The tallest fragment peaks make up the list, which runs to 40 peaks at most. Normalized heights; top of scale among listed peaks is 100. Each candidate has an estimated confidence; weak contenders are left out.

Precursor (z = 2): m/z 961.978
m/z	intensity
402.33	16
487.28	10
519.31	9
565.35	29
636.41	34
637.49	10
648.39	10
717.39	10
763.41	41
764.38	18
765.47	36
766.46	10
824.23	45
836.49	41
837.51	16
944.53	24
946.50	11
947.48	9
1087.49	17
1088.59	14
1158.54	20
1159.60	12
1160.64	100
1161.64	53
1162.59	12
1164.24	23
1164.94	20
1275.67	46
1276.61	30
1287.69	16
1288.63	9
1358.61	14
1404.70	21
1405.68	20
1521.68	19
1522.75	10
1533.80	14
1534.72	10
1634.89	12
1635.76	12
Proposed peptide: LYLEEDPVQAEAYINR
Confidence in the match: 0.99
Other candidates: none found
PTMs: none | Elemental formula: C86H131N21O29 | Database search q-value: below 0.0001 | Protein match: COP9 signalosome complex subunit 4 (CGI_10019314, K1R3V8) | Organism: Magallana gigas | Order not fixed by the main ion series: L1-Y2, P7-Q9, N15-R16
Fragment matches: 402.33 y3 | 519.31 b4 | 565.35 y4 | 636.41 y5 | 637.49 y5 13C | 648.39 b5 | 763.41 b6 | 764.38 b6 13C | 765.47 y6 | 766.46 y6 13C | 824.23 y14++ | 836.49 y7 | 837.51 y7 13C | 946.50 y8-H2O | 1087.49 b9 | 1088.59 b9 13C | 1158.54 b10 | 1159.60 b10 13C | 1160.64 y10 | 1161.64 y10 13C | 1275.67 y11 | 1276.61 y11 13C | 1287.69 b11 | 1288.63 b11 13C | 1358.61 b12 | 1404.70 y12 | 1405.68 y12 13C | 1521.68 b13 | 1522.75 b13 13C | 1533.80 y13 | 1534.72 y13 13C | 1634.89 b14 | 1635.76 b14 13C

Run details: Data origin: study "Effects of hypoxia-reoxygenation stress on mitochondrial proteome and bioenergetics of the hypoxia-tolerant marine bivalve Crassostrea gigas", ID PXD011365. Species of origin: Magallana gigas. Recorded for this sample: material: gill mitochondria; extract: phosphoprotein-enriched mitochondrial proteins. Enzyme used for proteolysis: trypsin. The fragment scans are low resolution (about ±0.5 m/z).